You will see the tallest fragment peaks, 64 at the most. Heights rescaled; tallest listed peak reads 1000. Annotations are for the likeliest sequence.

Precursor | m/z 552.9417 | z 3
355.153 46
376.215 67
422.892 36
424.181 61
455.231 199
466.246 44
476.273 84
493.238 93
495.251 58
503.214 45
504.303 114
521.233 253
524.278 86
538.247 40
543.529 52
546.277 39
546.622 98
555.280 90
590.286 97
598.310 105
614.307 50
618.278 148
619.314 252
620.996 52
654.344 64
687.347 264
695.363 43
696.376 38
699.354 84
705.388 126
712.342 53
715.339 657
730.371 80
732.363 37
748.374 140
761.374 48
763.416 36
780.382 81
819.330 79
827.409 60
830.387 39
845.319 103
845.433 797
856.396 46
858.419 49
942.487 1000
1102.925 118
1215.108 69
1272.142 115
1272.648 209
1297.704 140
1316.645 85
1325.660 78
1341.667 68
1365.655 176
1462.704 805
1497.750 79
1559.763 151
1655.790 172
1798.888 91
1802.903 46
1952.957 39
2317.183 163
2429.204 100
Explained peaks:
942.49 y(8)
1462.70 y(12)
845.43 y(7)
715.34 b(6)
687.35 a(6)
521.23 internal PPYY
455.23 internal PPPY
1365.66 y(11)
1559.76 y(13)
618.28 internal PPPYY
748.37 y(6)
504.30 y(4)
598.31 internal PEDKK
699.35 internal PEDKKT
780.38 y(13)(2+)
730.37 y(6)-18
376.22 y(3)
424.18 internal PYY
827.41 y(7)-18
695.36 internal PPEDKK
696.38 internal PPEDKK 13C
Proposed sequence: PPPPYYPPEDKKTQ
Conf.: 99%
PTMs: none
Formula: C78H113N17O23
Precursor error: -9.8 ppm
Cleavages seen: 8 of 13
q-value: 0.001
Order not shown by the fragments: P4-Y6, E9-D10, K12-Q14

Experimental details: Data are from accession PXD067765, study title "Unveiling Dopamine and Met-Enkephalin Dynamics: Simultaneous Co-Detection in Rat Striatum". Taxonomy: Rattus norvegicus. Sample conditions: material: striatal slice releasate; extract: C18 microbead capture. The analysis was done without digesting the sample with a protease. The instrument in this experiment was timsTOF Pro 2.